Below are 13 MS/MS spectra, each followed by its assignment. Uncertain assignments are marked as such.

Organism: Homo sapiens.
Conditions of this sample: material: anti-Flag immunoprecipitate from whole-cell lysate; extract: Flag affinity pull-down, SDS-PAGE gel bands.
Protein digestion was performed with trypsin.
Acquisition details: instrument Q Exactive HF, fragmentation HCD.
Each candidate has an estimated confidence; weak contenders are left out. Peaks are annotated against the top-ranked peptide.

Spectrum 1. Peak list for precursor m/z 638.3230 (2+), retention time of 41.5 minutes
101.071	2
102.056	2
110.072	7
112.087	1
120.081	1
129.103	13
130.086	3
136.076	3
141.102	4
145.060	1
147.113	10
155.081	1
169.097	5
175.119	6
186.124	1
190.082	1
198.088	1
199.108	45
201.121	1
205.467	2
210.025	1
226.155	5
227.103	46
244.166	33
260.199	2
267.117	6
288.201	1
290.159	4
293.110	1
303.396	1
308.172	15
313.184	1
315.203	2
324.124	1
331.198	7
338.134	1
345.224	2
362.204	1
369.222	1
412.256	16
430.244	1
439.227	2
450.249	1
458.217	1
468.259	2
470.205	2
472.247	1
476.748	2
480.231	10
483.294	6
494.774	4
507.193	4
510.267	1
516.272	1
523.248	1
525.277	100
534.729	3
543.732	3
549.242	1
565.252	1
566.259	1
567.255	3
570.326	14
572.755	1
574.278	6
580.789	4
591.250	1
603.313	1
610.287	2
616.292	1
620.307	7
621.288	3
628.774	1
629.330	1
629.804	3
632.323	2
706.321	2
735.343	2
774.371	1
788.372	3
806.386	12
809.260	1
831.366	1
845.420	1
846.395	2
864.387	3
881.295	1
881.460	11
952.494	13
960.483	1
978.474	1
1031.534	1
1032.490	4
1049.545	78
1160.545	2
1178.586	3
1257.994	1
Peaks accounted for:
- y2, 244.166
- y4, 412.256
- y6, 570.326
- y1-18, 129.103
- y1, 147.113
- y5, 483.294
- y2-18, 226.155
- b10, 1032.490
- y1-17, 130.086
- parent-17^2, 629.804
- b8, 864.387
- y3, 315.203
- b6, 706.321
Matches:
1. MPEPTKSAPAPK, carrying a sodium ion in place of a proton (+21.982 Da) at an undetermined site (90%)
From protein: Histone H2B type 1-D (H2BC5, P58876); Precursor neutral mass: 1274.631 Da

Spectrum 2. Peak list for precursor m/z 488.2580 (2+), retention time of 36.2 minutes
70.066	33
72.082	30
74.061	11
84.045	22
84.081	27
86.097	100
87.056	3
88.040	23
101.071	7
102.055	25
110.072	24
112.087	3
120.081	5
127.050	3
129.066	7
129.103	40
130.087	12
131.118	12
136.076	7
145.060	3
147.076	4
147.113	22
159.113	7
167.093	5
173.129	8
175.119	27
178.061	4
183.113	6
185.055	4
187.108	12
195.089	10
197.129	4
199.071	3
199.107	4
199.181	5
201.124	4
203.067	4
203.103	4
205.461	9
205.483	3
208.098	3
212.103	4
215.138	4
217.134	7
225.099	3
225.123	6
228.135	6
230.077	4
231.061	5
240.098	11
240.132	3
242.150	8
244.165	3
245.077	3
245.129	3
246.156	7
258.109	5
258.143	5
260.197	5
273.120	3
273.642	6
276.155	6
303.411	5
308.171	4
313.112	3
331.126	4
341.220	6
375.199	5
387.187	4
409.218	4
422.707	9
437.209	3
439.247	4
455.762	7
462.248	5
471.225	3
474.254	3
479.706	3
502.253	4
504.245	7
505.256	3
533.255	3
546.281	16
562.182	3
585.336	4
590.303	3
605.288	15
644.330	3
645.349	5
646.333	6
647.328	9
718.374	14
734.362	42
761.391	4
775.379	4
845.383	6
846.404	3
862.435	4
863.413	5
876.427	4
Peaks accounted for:
- immonium L/I, 86.097
- y1-18, 129.103
- immonium V, 72.082
- immonium K-17, 84.081
- immonium E, 102.055
- immonium E-18, 84.045
- y1, 147.113
- y1-17, 130.087
- immonium T, 74.061
- a2, 173.129
- immonium Q, 101.071
- y5, 646.333
- b2-18, 183.113
- y2, 276.155
- y2-18, 258.143
- y7, 876.427
- y6, 775.379
- b2, 201.124
- y3-17, 387.187
- y4, 533.255
Matches:
1. VTELEQEK (90%)
Modified residues: none; Molecular formula: C41H70N10O17; Mass error: +9.6 ppm; Backbone bonds with an ion: 6 of 7; Precursor neutral mass: 974.501 Da

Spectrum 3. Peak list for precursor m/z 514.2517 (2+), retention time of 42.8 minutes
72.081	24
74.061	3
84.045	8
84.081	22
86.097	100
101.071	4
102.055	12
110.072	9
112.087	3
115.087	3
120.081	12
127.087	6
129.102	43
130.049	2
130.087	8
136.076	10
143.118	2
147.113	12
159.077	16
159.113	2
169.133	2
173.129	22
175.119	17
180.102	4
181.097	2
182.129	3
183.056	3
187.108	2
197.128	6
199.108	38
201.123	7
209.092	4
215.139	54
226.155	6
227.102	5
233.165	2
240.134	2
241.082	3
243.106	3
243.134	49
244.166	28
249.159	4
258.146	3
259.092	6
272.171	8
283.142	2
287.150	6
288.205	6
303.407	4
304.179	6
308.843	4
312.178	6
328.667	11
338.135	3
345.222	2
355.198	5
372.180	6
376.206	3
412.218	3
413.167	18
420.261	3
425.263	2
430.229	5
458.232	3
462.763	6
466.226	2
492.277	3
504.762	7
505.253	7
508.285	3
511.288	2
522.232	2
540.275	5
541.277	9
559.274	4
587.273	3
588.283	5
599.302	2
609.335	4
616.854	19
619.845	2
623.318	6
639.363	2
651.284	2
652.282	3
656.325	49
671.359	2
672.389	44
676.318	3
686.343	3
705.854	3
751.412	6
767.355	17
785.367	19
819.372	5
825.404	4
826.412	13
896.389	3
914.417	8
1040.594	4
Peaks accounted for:
- immonium L/I, 86.097
- a2, 215.139
- b2, 243.134
- y5, 656.325
- y1-18, 129.102
- y2, 244.166
- immonium K-17, 84.081
- y6, 785.367
- int. PEE[+57.0215], 413.167
- y6-18, 767.355
- y1, 147.113
- immonium E, 102.055
- y5^2, 328.667
- immonium E-18, 84.045
- y7, 914.417
- y1-17, 130.087
- y2-18, 226.155
- b3, 372.180
- y3, 430.229
- y4, 559.274
- y3-18, 412.218
Matches:
1. LEEPEE[+57.0215]PK (70%)
2. LEEPE[+57.0215]EPK (5%)
3. anything else (25%)
Positional isomers that this scan does not fully resolve.
Precursor neutral mass: 1026.489 Da

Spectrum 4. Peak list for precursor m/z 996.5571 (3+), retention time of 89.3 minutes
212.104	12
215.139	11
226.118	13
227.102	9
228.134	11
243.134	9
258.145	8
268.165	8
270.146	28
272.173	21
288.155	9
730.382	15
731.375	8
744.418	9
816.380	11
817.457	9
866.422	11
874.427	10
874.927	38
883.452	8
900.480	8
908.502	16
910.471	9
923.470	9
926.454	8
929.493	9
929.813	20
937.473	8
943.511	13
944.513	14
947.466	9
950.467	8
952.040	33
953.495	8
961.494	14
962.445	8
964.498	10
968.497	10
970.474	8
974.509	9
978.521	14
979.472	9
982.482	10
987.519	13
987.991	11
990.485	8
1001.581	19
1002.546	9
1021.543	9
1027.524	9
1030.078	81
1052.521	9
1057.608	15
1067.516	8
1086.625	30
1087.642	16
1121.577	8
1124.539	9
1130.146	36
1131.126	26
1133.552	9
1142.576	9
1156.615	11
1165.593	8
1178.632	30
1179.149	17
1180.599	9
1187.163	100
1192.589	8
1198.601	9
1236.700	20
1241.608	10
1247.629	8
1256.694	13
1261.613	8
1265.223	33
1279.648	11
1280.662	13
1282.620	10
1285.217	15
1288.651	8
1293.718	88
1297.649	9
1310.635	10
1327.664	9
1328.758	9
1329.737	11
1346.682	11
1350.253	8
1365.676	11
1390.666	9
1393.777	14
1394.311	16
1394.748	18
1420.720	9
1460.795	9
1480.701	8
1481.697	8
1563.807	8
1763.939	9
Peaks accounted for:
- y22^2, 1187.163
- y25^2, 1293.718
- y19^2, 1030.078
- y21^2, 1130.146
- y24^2, 1265.223
- y17^2, 952.040
- y20^2, 1086.625
- y22-17^2, 1178.632
- b3-18, 270.146
- y11, 1236.700
- y18^2, 1001.581
- y16^2, 908.502
- y25-17^2, 1285.217
- y27^2, 1393.777
- y24-17^2, 1256.694
- y17-17^2, 943.511
- int. IT, 215.139
- y4-17^2, 228.134
- b11-17, 968.497
- b3, 288.155
- int. LE, 243.134
- y19-17^2, 1021.543
- y26^2, 1350.253
- int. SLG, 258.145
Matches:
1. LSSLGGVNSLGVSSLEHITHSLLGRPLSR picked at isotope +1 (90%)
Modified residues: none; Molecular formula: C129H220N40O41; Backbone bonds with an ion: 12 of 28; From protein: Peroxisomal ATPase PEX1 (PEX1, O43933); Precursor neutral mass: 2986.649 Da (M+1 peak)

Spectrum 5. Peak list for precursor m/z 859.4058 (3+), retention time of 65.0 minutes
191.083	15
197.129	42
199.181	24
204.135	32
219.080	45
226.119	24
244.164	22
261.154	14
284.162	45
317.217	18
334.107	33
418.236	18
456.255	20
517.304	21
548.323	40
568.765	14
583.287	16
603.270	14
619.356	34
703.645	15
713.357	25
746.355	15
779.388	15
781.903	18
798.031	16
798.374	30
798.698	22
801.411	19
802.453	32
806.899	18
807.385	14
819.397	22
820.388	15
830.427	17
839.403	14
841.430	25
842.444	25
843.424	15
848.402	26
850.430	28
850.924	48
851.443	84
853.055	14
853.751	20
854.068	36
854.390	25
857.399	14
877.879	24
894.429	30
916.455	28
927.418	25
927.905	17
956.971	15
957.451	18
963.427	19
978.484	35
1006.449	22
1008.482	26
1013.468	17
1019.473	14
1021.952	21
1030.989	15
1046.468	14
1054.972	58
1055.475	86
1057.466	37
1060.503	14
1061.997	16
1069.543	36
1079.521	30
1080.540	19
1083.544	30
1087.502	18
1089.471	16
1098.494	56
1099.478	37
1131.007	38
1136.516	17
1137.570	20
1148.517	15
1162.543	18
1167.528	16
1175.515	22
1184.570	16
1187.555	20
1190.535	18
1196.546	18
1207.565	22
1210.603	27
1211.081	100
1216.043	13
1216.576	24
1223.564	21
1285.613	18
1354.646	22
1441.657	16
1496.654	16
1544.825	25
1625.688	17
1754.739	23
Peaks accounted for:
- y20^2 M+1, 1055.475
- y20^2, 1054.972
- y21^2, 1098.494
- y17^2, 927.418
- y16^2, 877.879
- y16, 1754.739
- y19^2, 1006.449
- y5, 517.304
- y11, 1137.570
- y23-18^2, 1187.555
- y9^2, 456.255
- b11, 1080.540
- y23^2, 1196.546
- y4, 418.236
- y15, 1625.688
- y23^3, 798.031
- y21-18^2, 1089.471
- y14, 1496.654
- y20-17^2, 1046.468
Matches:
1. AIPVSPSAVEEDEDED[-18.0106]GHTVVATAR (45%)
2. AIPVSPSAVEEDEDE[-18.0106]DGHTVVATAR (20%)
3. AIPVSPSAVEED[-18.0106]EDEDGHTVVATAR (10%)
4. AIPVSPSAVEEDED[-18.0106]EDGHTVVATAR (10%)
5. anything else (15%)
Positional isomers that this scan does not fully resolve.
Precursor neutral mass: 2575.196 Da

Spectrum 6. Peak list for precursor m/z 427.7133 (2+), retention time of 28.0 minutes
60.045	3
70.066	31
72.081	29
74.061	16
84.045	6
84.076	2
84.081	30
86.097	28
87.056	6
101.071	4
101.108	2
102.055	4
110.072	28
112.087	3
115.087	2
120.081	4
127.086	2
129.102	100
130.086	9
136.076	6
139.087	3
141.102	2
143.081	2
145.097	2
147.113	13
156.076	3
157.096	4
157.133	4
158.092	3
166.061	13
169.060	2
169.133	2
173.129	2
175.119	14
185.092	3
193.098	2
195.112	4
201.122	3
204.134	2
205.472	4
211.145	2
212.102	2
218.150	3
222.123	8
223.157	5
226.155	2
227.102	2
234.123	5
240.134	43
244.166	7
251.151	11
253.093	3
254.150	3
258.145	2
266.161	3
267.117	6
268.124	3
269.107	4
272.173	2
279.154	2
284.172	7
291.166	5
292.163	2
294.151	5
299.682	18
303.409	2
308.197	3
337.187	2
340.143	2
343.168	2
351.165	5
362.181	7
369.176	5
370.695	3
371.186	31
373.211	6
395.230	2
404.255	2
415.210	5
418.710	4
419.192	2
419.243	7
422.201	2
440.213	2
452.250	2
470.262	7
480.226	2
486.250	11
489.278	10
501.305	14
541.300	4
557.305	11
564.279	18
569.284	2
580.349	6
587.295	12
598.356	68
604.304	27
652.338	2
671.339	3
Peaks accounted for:
- y1-18, 129.102
- a3, 240.134
- immonium K-17, 84.081
- immonium V, 72.081
- immonium H, 110.072
- immonium T, 74.061
- y1, 147.113
- y5, 587.295
- y4, 486.250
- y1-17, 130.086
- y2, 284.172
- a1, 84.045
- b4, 369.176
- y3, 415.210
- y5^2, 294.151
- b4-18, 351.165
- parent-18^2, 418.710
- immonium E, 102.055
- y2-18, 266.161
- b3, 268.124
- b2, 169.060
- int. AMH, 340.143
- parent-17^2, 419.192
- b5, 440.213
- b5-18, 422.201
- int. GVT, 258.145
- y5-18, 569.284
- immonium K, 101.108
Matches:
1. [-18.0106]-EGVTAMHK (70%)
2. anything else (30%)
Precursor neutral mass: 853.412 Da

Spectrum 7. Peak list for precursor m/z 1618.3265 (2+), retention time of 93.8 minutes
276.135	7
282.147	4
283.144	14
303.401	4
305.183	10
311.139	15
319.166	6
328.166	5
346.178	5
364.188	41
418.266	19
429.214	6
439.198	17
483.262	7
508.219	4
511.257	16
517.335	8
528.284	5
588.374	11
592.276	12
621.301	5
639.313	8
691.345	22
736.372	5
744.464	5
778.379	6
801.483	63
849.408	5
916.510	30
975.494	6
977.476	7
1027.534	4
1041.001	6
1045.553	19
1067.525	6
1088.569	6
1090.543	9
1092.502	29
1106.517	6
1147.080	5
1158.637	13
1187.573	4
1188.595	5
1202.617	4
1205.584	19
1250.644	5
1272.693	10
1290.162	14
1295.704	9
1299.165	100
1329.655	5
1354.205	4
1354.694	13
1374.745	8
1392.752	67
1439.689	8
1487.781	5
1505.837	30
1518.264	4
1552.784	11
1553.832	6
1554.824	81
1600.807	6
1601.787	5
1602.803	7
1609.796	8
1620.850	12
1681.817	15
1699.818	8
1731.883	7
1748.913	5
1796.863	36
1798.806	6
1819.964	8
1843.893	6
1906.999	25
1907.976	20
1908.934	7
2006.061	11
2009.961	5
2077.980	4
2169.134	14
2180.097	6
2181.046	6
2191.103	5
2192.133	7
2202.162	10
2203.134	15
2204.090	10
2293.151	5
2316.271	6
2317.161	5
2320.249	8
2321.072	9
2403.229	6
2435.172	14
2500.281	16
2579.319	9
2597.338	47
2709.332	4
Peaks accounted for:
- y25^2, 1299.165
- y14, 1392.752
- y9, 801.483
- y25, 2597.338
- b3, 364.188
- y10, 916.510
- y15, 1505.837
- y19, 1906.999
- int. PPSFYV, 691.345
- y11, 1045.553
- y4, 418.266
- int. YFQ, 439.198
- b4, 511.257
- y24, 2500.281
- int. YF, 311.139
- int. YF-28, 283.144
- b21, 2435.172
- y25-18^2, 1290.162
- y21, 2169.134
- y12, 1158.637
- y26-17^2, 1354.694
- int. PPSFY, 592.276
- y16, 1620.850
- y6, 588.374
- y20, 2006.061
- y3, 305.183
- y13, 1295.704
- y25-18, 2579.319
- y5, 517.335
- y18, 1819.964
- b5, 639.313
- parent-17^2, 1609.796
- y14-18, 1374.745
- a4, 483.262
- y17-17, 1731.883
- int. FQ, 276.135
- int. PPSF, 429.214
- b9, 1067.525
- y23, 2403.229
- b16, 1843.893
- y17, 1748.913
- b19, 2191.103
- b6, 736.372
- b5-18, 621.301
- b11, 1329.655
- y24^2, 1250.644
- y8, 744.464
- b3-18, 346.178
- y11-18, 1027.534
- y28^2, 1518.264
- y26-18^2, 1354.205
- int. PPS, 282.147
Matches:
1. SIYFQPPSFYVSAQDLPHIEN[+0.9840]GGVAVLTGK (99%)
Modified residues: deamidation on N21; Molecular formula: C150H223N35O45; Mass error: +4.5 ppm; Backbone bonds with an ion: 24 of 29; From protein: Apoptosis-inducing factor 1, mitochondrial (AIFM1, O95831); Precursor neutral mass: 3234.638 Da

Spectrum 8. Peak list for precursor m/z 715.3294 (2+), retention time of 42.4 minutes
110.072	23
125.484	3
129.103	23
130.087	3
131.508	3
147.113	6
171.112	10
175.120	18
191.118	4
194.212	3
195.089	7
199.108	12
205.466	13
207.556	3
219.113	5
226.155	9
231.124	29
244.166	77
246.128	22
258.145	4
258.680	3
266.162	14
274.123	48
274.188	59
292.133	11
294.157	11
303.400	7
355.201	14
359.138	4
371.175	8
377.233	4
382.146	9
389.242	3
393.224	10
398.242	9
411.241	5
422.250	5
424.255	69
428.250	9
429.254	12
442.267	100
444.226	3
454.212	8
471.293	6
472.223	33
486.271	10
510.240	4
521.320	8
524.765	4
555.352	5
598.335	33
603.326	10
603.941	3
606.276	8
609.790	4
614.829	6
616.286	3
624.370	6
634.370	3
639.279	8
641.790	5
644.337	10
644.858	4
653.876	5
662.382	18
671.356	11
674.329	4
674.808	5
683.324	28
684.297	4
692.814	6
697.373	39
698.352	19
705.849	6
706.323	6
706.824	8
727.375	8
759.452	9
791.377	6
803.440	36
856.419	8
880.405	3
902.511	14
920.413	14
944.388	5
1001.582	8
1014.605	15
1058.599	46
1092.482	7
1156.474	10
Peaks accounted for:
- y2, 274.188
- parent-64^2, 683.324
- y1, 175.120
- y8, 920.413
- y4, 486.271
- b10, 1156.474
- y6, 644.337
- b3, 382.146
- y7-64, 727.375
- b5, 639.279
- y8-64, 856.419
- y10^2, 606.276
- parent-17^2, 706.824
- y7, 791.377
- parent-18^2, 706.323
- y11^2, 641.790
- b2, 219.113
- b8, 944.388
- y9^2, 524.765
- a2, 191.118
- b4, 510.240
Matches:
1. FAM[+31.9898]KEM[+15.9949]GTPDVR (90%)
Modified residues: dioxidation on M3 and oxidation on M6; Molecular formula: C59H96N16O21S2; Mass error: +4.6 ppm; Backbone bonds with an ion: 9 of 11; From protein: Large ribosomal subunit protein eL31 (RPL31, P62899); Precursor neutral mass: 1428.644 Da

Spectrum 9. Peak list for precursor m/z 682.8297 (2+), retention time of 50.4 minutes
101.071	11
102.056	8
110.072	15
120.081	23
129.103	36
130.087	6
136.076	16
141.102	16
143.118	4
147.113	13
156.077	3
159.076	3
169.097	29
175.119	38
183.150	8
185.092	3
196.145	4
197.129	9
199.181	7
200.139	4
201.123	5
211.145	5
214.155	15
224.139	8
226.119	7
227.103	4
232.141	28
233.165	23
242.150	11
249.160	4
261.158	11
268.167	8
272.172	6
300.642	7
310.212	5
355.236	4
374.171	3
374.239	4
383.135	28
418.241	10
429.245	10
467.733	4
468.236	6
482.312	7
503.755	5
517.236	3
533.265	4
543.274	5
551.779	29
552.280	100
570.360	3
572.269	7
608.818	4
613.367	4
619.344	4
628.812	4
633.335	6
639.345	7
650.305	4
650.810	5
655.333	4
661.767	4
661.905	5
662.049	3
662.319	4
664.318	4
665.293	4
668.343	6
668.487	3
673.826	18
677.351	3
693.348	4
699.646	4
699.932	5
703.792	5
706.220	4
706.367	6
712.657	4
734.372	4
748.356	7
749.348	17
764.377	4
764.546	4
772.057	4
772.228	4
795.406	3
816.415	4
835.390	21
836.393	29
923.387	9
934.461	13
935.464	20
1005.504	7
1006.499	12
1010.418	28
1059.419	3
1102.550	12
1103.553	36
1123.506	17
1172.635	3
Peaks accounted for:
- y1, 175.119
- y9, 1010.418
- parent-18^2, 673.826
- y10, 1123.506
- y7, 749.348
- a2, 214.155
- b2, 242.150
- a1, 101.071
- y4, 418.241
- y8, 923.387
- b2-18, 224.139
- immonium E, 102.056
- y6, 662.319
- b3, 355.236
- y5, 533.265
Matches:
1. QLISC[+71.0371]SEDGSVR (90%)
Modified residues: propionamide on C5; Molecular formula: C54H93N17O22S; Mass error: +3.4 ppm; Backbone bonds with an ion: 8 of 11; From protein: WD repeat-containing protein 41 (WDR41, Q9HAD4); Precursor neutral mass: 1363.645 Da

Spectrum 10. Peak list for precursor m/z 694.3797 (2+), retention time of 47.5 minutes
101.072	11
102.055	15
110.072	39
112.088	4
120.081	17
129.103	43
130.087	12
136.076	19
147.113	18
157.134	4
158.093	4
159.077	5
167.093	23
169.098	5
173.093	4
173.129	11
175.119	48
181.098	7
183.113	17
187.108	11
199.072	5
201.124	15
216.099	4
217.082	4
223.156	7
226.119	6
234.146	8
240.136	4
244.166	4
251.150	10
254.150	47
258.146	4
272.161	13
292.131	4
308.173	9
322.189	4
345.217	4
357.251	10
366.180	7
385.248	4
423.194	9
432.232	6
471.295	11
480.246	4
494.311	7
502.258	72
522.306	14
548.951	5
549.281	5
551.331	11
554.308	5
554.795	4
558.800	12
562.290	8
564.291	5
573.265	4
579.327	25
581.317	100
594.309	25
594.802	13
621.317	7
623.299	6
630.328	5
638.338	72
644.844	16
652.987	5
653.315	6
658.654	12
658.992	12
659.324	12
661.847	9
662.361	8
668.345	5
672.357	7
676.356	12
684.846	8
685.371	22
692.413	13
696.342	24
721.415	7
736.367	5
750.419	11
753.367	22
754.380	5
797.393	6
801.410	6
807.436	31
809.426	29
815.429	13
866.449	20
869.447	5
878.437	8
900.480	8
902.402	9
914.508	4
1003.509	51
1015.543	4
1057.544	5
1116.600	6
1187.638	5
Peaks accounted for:
- y5, 581.317
- y8^2, 502.258
- y8, 1003.509
- y1, 175.119
- b3-18, 254.150
- immonium H, 110.072
- b7, 807.436
- y7, 809.426
- b5, 579.327
- y6, 696.342
- parent-18^2, 685.371
- b2-18, 183.113
- y11^2, 644.844
- b2, 201.124
- b3, 272.161
- b6, 692.413
- y9^2, 558.800
- a2, 173.129
- a5, 551.331
- a4, 357.251
- int. IH[+57.0215], 308.173
- y9, 1116.600
- y5-17, 564.291
- y10, 1187.638
- int. PA, 169.098
- b4, 385.248
- a3, 244.166
- int. TA, 173.093
- y1-17, 158.093
- immonium R-17, 112.088
Matches:
1. VTAIH[+57.0215]IDPATHR (70%)
2. anything else (30%)
Precursor neutral mass: 1386.745 Da

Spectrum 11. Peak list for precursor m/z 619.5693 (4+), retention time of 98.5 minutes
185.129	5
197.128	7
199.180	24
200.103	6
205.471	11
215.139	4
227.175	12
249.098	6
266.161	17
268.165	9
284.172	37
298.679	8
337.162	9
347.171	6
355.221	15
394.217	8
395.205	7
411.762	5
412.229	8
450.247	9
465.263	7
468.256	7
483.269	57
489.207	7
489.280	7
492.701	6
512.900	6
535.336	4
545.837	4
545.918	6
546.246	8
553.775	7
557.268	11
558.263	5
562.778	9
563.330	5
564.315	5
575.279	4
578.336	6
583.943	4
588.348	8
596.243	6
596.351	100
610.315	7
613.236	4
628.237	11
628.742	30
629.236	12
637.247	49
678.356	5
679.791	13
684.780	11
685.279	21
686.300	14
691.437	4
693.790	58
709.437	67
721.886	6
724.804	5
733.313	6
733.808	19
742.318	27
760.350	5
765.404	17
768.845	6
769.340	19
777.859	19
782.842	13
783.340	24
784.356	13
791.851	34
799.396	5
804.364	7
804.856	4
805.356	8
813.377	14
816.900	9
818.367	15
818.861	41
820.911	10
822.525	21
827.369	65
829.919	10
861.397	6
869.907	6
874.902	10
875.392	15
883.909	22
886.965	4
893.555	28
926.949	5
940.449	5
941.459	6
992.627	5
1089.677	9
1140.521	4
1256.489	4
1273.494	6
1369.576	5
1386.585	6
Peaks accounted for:
- y5, 596.351
- y6, 709.437
- y4, 483.269
- y2, 284.172
- y8, 893.555
- y7, 822.525
- y14^2, 765.404
- y2-18, 266.161
- y6^2, 355.221
- b5-18, 557.268
- y15-18^2, 820.911
- y15^2, 829.919
- int. AQH, 337.162
- int. PVA, 268.165
- int. LAQH, 450.247
- y10, 1089.677
- y3, 412.229
- y5^2, 298.679
- y3-18, 394.217
- y3-17, 395.205
- b2, 200.103
- b3, 347.171
- b12, 1386.585
- y13^2, 721.886
- b11, 1273.494
- y9, 992.627
- b5-17, 558.263
- b7-18, 799.396
- y7^2, 411.762
- b5, 575.279
Matches:
1. QAFLDELESSDLPVALLLAQHK plus a calcium ion in place of two protons (+37.947 Da), site not determined (90%)
From protein: CDK-activating kinase assembly factor MAT1 (MNAT1, P51948); Precursor neutral mass: 2474.248 Da

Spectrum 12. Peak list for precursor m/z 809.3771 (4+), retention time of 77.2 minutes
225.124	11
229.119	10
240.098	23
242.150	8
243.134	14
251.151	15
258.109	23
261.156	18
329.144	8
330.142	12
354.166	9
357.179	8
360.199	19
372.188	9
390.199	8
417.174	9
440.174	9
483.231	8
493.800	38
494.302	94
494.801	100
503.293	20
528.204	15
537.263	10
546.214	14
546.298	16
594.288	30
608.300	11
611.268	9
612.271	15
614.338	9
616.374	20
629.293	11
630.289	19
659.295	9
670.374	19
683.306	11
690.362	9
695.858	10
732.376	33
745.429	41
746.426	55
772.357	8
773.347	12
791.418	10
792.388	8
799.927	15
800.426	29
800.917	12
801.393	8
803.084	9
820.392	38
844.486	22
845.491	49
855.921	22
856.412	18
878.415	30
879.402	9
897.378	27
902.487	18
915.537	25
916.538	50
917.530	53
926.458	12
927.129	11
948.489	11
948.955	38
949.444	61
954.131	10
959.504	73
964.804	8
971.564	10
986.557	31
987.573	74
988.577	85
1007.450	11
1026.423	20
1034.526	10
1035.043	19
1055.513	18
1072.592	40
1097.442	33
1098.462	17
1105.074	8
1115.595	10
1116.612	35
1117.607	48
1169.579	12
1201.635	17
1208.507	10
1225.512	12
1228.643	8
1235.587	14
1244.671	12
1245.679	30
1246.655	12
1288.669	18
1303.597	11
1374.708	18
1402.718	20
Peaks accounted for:
- b15^2, 820.392
- b18^2, 948.955
- y9, 1097.442
- b5, 594.288
- y7, 897.378
- b16^2, 855.921
- y8, 1026.423
- y2, 261.156
- b2, 251.151
- b22^2, 1169.579
- y10, 1225.512
- y5, 608.300
- y10-17, 1208.507
- y4, 537.263
- y3-18, 372.188
- y3, 390.199
Matches:
1. HIDIDPNNAHILDGNAADLQAEC[+71.0371]DAFENK (40%)
2. anything else (60%)
Precursor neutral mass: 3233.479 Da

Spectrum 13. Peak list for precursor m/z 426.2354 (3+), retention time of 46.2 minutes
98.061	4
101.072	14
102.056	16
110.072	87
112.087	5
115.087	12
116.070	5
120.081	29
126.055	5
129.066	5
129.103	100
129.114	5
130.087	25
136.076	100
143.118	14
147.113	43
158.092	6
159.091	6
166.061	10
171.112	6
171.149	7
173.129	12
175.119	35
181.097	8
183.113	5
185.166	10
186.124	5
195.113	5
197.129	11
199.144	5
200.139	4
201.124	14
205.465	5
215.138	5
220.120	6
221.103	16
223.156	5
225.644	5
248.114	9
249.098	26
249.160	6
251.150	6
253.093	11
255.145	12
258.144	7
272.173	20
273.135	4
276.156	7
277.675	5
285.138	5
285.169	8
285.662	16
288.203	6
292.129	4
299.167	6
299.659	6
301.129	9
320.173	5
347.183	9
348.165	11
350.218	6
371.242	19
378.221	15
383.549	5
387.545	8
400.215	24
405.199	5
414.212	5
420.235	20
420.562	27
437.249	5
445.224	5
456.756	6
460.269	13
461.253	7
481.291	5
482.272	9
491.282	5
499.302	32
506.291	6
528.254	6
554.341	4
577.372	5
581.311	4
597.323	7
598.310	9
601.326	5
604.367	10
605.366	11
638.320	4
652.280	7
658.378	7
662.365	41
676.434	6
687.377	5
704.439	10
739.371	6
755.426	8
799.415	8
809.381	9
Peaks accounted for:
- immonium Y, 136.076
- immonium H, 110.072
- y5, 662.365
- y1, 175.119
- y4, 499.302
- parent-17^3, 420.562
- b2-17, 249.098
- y6^2, 400.215
- parent-18^3, 420.235
- y2, 272.173
- y3, 371.242
- a1, 101.072
- b4-18, 460.269
- y2-17, 255.145
- b3-17, 348.165
- int. VP, 197.129
- int. HY, 301.129
- b3-18, 347.183
- b2-18, 248.114
- y4-17, 482.272
- b5-17, 598.310
- y6, 799.415
- b5-18, 597.323
- b4-17, 461.253
- int. IH, 251.150
- y1-17, 158.092
- int. HYQV, 528.254
- y8^2, 506.291
- b5-17^2, 299.659
- b5-18^2, 299.167
- y7^2, 456.756
- int. HVI, 350.218
- immonium R-17, 112.087
- immonium R, 129.114
- y3^2, 186.124
- int. IHY, 414.212
- int. IH-28, 223.156
- b7-17^2, 445.224
- y9^3, 383.549
- y4-18, 481.291
- int. YQ, 292.129
- int. HY-28, 273.135
Matches:
1. QHVIHYQVPR (99%)
Modified residues: none; Molecular formula: C58H89N19O14; Mass error: +0.6 ppm; Backbone bonds with an ion: 9 of 9; From protein: ATP-dependent RNA helicase DDX24 (DDX24, Q9GZR7); Precursor neutral mass: 1275.684 Da